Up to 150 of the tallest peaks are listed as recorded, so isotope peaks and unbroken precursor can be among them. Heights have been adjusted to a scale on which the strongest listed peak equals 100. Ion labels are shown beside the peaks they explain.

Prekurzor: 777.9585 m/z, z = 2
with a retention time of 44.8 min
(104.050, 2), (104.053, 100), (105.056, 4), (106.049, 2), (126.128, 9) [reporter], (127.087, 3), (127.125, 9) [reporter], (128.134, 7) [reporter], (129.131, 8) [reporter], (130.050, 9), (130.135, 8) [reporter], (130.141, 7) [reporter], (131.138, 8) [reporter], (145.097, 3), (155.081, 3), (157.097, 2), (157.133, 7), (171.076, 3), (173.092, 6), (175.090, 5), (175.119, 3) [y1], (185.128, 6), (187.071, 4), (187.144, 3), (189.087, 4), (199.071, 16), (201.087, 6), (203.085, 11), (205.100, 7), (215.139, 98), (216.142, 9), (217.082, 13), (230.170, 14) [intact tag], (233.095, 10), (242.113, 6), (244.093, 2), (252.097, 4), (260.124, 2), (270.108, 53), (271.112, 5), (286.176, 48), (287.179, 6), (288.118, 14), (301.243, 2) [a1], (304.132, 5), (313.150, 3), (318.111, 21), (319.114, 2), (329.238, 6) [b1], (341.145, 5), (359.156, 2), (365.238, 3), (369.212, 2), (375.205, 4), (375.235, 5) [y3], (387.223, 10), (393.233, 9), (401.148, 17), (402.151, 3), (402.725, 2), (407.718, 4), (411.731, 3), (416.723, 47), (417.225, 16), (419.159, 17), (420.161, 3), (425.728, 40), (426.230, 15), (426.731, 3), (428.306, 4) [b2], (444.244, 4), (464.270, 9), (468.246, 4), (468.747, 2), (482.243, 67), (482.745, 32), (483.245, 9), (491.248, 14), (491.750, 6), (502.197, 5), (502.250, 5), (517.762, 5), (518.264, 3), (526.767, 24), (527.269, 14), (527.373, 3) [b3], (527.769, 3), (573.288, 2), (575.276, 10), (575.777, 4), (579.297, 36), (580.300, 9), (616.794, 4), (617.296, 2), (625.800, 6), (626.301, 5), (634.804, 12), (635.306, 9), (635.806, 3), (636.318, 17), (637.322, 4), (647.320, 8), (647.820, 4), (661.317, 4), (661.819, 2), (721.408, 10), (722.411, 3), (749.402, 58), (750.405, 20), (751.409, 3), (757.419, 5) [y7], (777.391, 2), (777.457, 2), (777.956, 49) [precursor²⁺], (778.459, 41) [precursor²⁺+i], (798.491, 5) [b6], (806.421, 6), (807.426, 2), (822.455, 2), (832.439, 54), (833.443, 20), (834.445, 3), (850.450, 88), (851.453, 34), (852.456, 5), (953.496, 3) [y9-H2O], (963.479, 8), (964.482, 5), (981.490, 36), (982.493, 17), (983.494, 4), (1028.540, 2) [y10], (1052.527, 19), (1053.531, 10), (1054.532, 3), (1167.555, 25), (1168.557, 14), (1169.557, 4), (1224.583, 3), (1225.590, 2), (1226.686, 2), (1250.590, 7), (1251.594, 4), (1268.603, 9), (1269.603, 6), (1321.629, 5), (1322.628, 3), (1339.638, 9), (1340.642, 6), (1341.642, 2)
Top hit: [+229.1629]-VVVGVDIGPDSLR
Chance of being right: 90%
Theoretical neutral mass: 1553.8980 Da
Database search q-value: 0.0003
Residues the ladder does not order: G4-D6, I7-D10, S11-L12

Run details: In terms of species, the sample is from Oceanidesulfovibrio marinus. Recorded for this sample: run type: fraction series; strain: CS1; material: cells. Protease used: trypsin. The instrument in this experiment was Q Exactive Plus; ions were fragmented by HCD.